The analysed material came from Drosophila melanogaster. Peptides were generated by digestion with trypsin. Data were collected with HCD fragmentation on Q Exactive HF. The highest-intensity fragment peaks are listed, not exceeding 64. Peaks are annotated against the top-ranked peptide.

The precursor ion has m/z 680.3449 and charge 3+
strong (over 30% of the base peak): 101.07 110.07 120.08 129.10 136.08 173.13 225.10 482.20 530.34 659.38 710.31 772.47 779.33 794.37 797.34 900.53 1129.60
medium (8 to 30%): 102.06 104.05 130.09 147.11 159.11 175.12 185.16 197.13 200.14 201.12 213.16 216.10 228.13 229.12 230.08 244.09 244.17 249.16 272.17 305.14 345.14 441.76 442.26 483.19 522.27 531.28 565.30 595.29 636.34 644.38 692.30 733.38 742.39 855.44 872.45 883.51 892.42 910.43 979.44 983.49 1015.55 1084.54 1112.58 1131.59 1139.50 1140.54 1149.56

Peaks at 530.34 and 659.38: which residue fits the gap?
Gap: 129.04 | Match: glutamate (E) | Residue mass: 129.04

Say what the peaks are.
{"101.07": "Imm-Q", "102.06": "Imm-E", "110.07": "Imm-H", "129.10": "y1-H2O", "130.09": "y1-NH3", "147.11": "y1", "173.13": "internal-SI-CO", "200.14": "y3-NH3++", "201.12": "internal-SI", "216.10": "internal-SQ", "225.10": "b2", "228.13": "internal-IN", "229.12": "internal-LN[+0.9840]", "230.08": "internal-ND", "244.09": "internal-DQ", "345.14": "internal-SQE", "441.76": "y7-H2O++", "442.26": "y7-NH3++", "482.20": "b4", "530.34": "y4", "565.30": "y9++", "595.29": "b5", "659.38": "y5", "692.30": "b6-H2O", "710.31": "b6", "772.47": "y6", "779.33": "b7-H2O", "797.34": "b7", "892.42": "b8-H2O", "900.53": "y7", "910.43": "b8", "1015.55": "y8", "1112.58": "y9-NH3", "1129.60": "y9", "1139.50": "b10"}

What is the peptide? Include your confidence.
  HSQELN[+0.9840]SINDQLENLRK, probability 99%

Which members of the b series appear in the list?
b2, b4, b5, b6, b7, b8 and b10.

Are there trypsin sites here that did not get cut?
1 (after R16).